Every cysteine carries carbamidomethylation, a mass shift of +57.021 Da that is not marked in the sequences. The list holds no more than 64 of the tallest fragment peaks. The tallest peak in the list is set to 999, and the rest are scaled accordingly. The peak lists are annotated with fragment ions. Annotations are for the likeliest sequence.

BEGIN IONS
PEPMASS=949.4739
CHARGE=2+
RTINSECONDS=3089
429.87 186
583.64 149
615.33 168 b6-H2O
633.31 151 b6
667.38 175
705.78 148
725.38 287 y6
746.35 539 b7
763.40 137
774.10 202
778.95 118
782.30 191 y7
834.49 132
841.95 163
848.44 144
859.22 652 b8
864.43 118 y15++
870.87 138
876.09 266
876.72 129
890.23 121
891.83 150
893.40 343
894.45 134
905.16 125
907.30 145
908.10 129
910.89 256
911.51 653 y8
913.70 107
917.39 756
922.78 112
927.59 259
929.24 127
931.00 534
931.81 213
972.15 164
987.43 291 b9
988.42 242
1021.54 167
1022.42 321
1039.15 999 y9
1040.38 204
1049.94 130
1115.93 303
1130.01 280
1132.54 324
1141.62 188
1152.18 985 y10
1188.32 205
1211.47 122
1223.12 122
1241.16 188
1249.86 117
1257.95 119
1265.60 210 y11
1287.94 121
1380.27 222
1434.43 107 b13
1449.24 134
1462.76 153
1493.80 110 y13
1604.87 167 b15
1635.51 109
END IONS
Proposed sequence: GLSFLDLIQEGNM[Oxidation]GLM[Oxidation]K (99%)
Mods: oxidation on M13 and oxidation on M16 | Molecular formula: C82H136N20O27S2 | Precursor mass error: +0.4 ppm | Backbone bonds with an ion: 10 of 16 | Protein's organism: Akkermansia muciniphila

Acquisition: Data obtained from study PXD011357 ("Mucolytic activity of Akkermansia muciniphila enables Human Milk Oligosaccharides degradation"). The sample was taken from Akkermansia muciniphila ATCC BAA-835. Cell pellets lysed in SDS/DTT buffer by sonication; 40 µg protein run on a Bis-Tris gel, each lane cut into 3 slices, in-gel trypsin digestion; nLC-MS/MS on LTQ-Orbitrap XL, MaxQuant label-free quantification. The protease here was trypsin. Fragment ions were generated by CID. Fragments were measured at unit resolution, so match them within 0.5 m/z.